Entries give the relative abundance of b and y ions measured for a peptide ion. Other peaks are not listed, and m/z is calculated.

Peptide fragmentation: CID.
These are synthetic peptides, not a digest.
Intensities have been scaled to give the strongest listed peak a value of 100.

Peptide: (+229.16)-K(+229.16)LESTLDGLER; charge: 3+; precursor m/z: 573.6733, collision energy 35
175.119,4 (y1) | 294.218,4 (b1++)
350.760,3 (b2++) | 415.281,18 (b3++)
458.797,5 (b4++) | 474.267,51 (y4)
509.321,7 (b5++) | 565.863,5 (b6++)
587.428,2 (b1) | 589.294,3 (y5)
623.376,100 (b7++) | 651.887,23 (b8++)
702.378,2 (y6) | 708.429,14 (b9++)
772.950,28 (b10++) | 803.426,3 (y7)
890.458,8 (y8) | 1019.500,2 (y9)
1132.584,2 (y10)

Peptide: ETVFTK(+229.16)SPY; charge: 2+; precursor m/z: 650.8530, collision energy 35
279.134,82 (y2) | 330.166,4 (b3)
366.166,40 (y3) | 468.274,3 (b6++)
477.234,10 (b4) | 486.274,24 (y6++)
511.790,16 (b7++) | 535.808,15 (y7++)
560.316,66 (b8++) | 578.282,4 (b5)
586.332,5 (y8++) | 723.424,19 (y4)
824.472,24 (y5) | 935.540,73 (b6)
971.540,19 (y6) | 1022.572,100 (b7)
1070.608,3 (y7)

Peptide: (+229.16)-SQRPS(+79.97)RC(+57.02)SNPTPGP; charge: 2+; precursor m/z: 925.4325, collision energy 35
468.245,2 (y5) | 582.288,1 (y6)
591.276,2 (b7++) | 601.362,10 (b3)
691.814,14 (b9++) | 698.415,2 (b4)
703.306,2 (y12++) | 767.335,15 (y13++)
790.864,32 (b11++) | 829.351,9 (y8)
839.390,4 (b12++) | 865.413,2 (b5)
867.901,100 (b13++) | 985.452,9 (y9)
1021.514,5 (b6) | 1152.450,2 (y10)
1249.503,3 (y11) | 1268.577,6 (b8)
1382.620,14 (b9) | 1580.720,1 (b11)

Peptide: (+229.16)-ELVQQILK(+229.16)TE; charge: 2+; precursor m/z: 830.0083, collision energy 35
359.213,55 (b1) | 472.297,71 (b2)
544.829,10 (y7++) | 571.365,68 (b3)
606.366,45 (y3) | 699.424,48 (b4)
719.450,55 (y4) | 756.482,100 (b9++)
940.567,35 (b6) | 960.593,19 (y6)
1053.651,29 (b7) | 1088.651,35 (y7)
1187.720,16 (y8) | 1300.804,10 (y9)

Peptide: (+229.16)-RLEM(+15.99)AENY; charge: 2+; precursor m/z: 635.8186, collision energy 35
296.124,6 (y2) | 386.271,4 (b1)
388.220,4 (b4++) | 423.739,4 (b5++)
488.260,40 (b6++) | 496.204,6 (y4)
499.355,4 (b2) | 545.282,100 (b7++)
628.398,44 (b3) | 775.433,4 (b4)
846.471,3 (b5) | 885.366,1 (y7)
975.513,9 (b6) | 1089.556,2 (b7)

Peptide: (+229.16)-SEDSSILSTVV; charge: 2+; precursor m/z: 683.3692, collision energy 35
648.304,100 (b4) | 848.420,17 (b6)
961.504,17 (b7)